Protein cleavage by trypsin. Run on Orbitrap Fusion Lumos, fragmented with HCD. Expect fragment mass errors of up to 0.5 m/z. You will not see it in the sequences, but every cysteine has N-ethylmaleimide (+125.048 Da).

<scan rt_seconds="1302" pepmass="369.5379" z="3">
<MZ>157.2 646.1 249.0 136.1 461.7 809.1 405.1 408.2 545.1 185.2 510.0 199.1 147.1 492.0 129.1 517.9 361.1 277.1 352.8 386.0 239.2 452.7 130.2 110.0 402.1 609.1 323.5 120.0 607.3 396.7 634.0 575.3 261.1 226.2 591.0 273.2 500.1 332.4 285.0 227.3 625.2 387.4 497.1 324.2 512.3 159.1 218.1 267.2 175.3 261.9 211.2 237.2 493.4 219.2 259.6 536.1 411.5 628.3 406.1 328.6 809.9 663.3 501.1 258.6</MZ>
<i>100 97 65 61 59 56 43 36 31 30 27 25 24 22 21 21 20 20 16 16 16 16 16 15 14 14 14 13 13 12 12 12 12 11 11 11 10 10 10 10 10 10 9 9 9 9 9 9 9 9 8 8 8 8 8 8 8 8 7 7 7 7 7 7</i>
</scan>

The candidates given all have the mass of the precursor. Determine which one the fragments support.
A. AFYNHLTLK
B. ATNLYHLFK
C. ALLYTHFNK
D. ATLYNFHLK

Result: C, ALLYTHFNK. The matched b and y ions number 6 for A, 2 for B, 12 for C and 5 for D.

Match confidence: 99%
Annotated peaks: y1 at 147.1, y2 at 261.1, y3 at 408.2, y4 at 545.1, y5 at 646.1, y5²⁺ at 323.5, y6 at 809.1, y6²⁺ at 405.1, y7²⁺ at 461.7, b2 at 185.2, y1-H2O at 129.1, y5-H2O at 628.3, a2 at 157.2, H immonium at 110.0, F immonium at 120.0, Y immonium at 136.1, y6+i at 809.9